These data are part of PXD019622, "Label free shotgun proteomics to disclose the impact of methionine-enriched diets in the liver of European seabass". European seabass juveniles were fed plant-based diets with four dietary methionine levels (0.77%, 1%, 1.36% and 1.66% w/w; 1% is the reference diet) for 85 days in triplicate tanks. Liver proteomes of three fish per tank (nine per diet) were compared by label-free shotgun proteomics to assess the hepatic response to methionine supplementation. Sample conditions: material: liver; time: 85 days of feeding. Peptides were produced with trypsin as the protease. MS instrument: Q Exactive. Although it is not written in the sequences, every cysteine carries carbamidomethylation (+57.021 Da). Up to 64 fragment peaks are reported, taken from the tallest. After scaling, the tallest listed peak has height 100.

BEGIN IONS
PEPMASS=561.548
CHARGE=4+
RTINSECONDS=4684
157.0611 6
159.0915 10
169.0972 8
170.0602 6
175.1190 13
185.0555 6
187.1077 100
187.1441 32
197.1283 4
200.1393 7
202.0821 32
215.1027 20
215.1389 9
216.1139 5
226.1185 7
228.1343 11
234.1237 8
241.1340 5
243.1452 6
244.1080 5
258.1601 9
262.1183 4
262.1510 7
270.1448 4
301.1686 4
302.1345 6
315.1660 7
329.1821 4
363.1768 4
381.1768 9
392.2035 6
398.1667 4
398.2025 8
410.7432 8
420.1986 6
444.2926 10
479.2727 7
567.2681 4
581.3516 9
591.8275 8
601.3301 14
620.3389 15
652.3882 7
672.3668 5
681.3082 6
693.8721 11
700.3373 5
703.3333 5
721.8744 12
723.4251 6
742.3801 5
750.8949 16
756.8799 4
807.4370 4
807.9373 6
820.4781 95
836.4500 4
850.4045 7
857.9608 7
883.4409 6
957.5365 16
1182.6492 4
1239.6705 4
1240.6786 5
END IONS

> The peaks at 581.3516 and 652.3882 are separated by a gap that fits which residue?
They sit 71.0366 apart, and that matches alanine (A) (residue mass 71.0371).

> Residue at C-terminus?
Arginine (R)

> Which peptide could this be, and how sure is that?
DVSNLTINFGPQHPAAHGVLR
Posterior probability: 99%

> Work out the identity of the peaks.
187.1077: a2, 820.4781: y8, 202.0821: SN internal, 187.1441: LT-CO internal, 215.1027: b2, 957.5365: y9, 750.8949: y14²⁺, 620.3389: y12²⁺, 175.1190: y1, 693.8721: y13²⁺, 228.1343: NL internal, 444.2926: y4, 581.3516: y5, 215.1389: LT internal, 410.7432: y8²⁺, 169.0972: PA internal, 591.8275: y11²⁺, 234.1237: NF-CO internal, 479.2727: y9²⁺, 200.1393: NL-CO internal, 315.1660: SNL internal, 652.3882: y6, 226.1185: PQ internal, 857.9608: y16²⁺, 420.1986: GPQH internal, 723.4251: y7, 302.1345: b3, 807.9373: y15²⁺ iso1, 742.3801: y14-NH3²⁺, 1240.6786: y12 iso1, 329.1821: NLT internal, 1239.6705: y12, 398.1667: b4-H2O, 363.1768: PQH internal, 197.1283: LT-H2O internal, 807.4370: y15²⁺, 1182.6492: y11, 262.1183: NF internal

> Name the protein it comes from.
NADH dehydrogenase [ubiquinone] iron-sulfur protein 2, mitochondrial (ndufs2, A0A8C4IM07), residues 79 to 99.

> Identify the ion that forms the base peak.
The annotation at m/z 187.1077 is a2, which stands for the first 2 residues (DV), charge 1+, minus CO.

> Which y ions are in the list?
y1, y4, y5, y6, y7, y8, y9, y11, y12, y13, y14, y15 and y16.

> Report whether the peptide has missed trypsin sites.
The peptide contains none.